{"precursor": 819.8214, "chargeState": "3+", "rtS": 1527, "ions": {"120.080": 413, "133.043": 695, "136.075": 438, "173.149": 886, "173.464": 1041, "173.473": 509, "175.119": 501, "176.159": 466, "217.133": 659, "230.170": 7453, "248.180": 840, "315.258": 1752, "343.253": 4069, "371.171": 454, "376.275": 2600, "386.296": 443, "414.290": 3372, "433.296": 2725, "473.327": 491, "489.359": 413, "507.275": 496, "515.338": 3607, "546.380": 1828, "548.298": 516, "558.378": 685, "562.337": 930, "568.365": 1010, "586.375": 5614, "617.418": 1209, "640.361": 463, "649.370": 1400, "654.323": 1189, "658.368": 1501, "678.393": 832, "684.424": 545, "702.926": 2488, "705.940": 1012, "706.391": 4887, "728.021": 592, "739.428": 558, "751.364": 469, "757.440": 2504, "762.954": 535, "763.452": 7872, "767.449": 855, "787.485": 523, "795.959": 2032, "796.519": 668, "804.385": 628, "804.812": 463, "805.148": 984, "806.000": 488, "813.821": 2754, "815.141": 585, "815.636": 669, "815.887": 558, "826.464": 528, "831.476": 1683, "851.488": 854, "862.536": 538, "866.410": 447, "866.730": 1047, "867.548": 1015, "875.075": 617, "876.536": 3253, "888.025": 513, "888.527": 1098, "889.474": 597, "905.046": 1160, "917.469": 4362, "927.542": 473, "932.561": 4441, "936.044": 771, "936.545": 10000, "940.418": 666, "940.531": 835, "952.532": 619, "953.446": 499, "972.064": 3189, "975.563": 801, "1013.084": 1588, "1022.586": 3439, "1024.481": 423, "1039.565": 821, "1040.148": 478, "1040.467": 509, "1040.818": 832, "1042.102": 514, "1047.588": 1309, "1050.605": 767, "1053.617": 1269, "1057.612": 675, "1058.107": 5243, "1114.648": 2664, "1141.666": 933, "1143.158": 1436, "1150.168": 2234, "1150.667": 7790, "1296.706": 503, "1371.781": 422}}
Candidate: [+229.1629]-LATAPLAGEK[+229.1629]DLLGSEGK[+229.1629], 0.99
Mods: a TMT 6/10/11-plex tag on the N-terminus, a TMT 6/10/11-plex tag on K10 and a TMT 6/10/11-plex tag on K18 | Formula: C101[13C]12H192N23[15N]3O33 | Precursor error: -1.4 ppm | Share of listed intensity explained: 61% | Cleavages seen: 16 of 17 | From protein: Eukaryotic translation initiation factor 3 subunit F (CTHT_0051990, G0SDJ3) | Protein's organism: Chaetomium thermophilum | Measured neutral mass: 2456.442 Da | Order taken from the database: none
Interpreted peaks:
| m/z | ion |
|---|---|
| 376.275 | y(1) |
| 433.296 | y(2) |
| 562.337 | y(3) |
| 649.370 | y(4) |
| 706.391 | y(5) |
| 932.561 | y(7) |
| 1047.588 | y(8) |
| 702.926 | y(9)++ |
| 767.449 | y(10)++ |
| 795.959 | y(11)++ |
| 831.476 | y(12)++ |
| 888.025 | y(13)++ |
| 936.545 | y(14)++ |
| 972.064 | y(15)++ |
| 1022.586 | y(16)++ |
| 1058.107 | y(17)++ |
| 343.253 | b(1) |
| 414.290 | b(2) |
| 515.338 | b(3) |
| 586.375 | b(4) |
| 796.519 | b(6) |
| 867.548 | b(7) |
| 1053.617 | b(9) |
| 705.940 | b(10)++ |
| 763.452 | b(11)++ |
| 876.536 | b(13)++ |
| 905.046 | b(14)++ |
| 1013.084 | b(16)++ |
| 927.542 | y(14)-H2O++ |
| 568.365 | b(4)-H2O |
| 315.258 | a(1) |
| 386.296 | a(2) |
| 558.378 | a(4) |
| 813.821 | precursor-H2O+++ |
| 230.170 | whole tag |
Likely also present: [+229.1629]-AAAAGSVC[+57.0215]PFSGLSTSM[+15.9949]AGLK[+229.1629], 3+, precursor 819.76. Ions: y(2) 489.359, y(3) 546.380, y(4) 617.418, b(6) 658.368, b(7) 757.440, y(6) 851.488, b(8) 917.469, y(7) 952.532, y(8) 1039.565, y(11) 1296.706

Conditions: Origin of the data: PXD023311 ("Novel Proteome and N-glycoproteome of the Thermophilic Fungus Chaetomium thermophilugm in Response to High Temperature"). The sample derives from Thermochaetoides thermophila. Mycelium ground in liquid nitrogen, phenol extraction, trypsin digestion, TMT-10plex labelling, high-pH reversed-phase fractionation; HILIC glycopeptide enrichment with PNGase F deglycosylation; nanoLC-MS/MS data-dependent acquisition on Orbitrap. Conditions of this sample: strain: CGMCC 3.17990; material: mycelium; medium: CCM medium; time: 3 days growth; temperature: 30, 50 and 55 °C mixed in one TMT set; fraction: 6. Protein digestion was performed with trypsin. Peptides were fragmented with HCD and the spectra were recorded on Q Exactive Plus.